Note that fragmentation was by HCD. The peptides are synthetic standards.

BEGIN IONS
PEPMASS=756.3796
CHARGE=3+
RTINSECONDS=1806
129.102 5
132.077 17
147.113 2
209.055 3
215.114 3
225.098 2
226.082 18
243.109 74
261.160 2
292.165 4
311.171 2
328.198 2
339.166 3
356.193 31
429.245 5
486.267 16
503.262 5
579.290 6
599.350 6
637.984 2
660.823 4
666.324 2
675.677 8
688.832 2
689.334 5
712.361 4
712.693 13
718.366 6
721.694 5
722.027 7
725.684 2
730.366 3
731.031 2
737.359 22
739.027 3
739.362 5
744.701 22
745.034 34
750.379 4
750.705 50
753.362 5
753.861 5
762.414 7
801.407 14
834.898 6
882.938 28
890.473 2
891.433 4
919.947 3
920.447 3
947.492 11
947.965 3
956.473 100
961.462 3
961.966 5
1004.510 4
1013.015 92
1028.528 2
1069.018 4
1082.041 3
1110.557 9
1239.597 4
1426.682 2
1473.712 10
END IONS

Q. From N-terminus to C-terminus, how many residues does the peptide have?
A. 19 residues.

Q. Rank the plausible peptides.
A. NQIFYKPHEYGQYIGPGQK, probability 0.99

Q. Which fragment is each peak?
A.
- y1-H2O, 129.10
- y1, 147.11
- a2, 215.11
- b2-H2O, 225.10
- b2-NH3, 226.08
- b2, 243.11
- int. IF, 261.16
- int. YK, 292.17
- a3, 328.20
- b3-NH3, 339.17
- b3, 356.19
- y4, 429.25
- y5, 486.27
- b4, 503.26
- b9(2+), 579.29
- y6, 599.35
- y16(3+), 637.98
- b10(2+), 660.82
- b5, 666.32
- y17(3+), 675.68
- y12(2+), 688.83
- b11(2+), 689.33
- y18(3+), 718.37
- y13(2+), 737.36
- prec-H2O(3+), 750.38
- prec-NH3(3+), 750.71
- b12(2+), 753.36
- b12(2+) isotope, 753.86
- y7, 762.41
- y14(2+), 801.41
- b13(2+), 834.90
- y15(2+), 882.94
- y8, 890.47
- b14(2+), 891.43
- b15(2+), 919.95
- b15(2+) isotope, 920.45
- y9, 947.49
- y16-NH3(2+), 947.97
- y16(2+), 956.47
- y17-NH3(2+), 1004.51
- y17(2+), 1013.02
- b8, 1028.53
- y10, 1110.56
- y11, 1239.60
- y13, 1473.71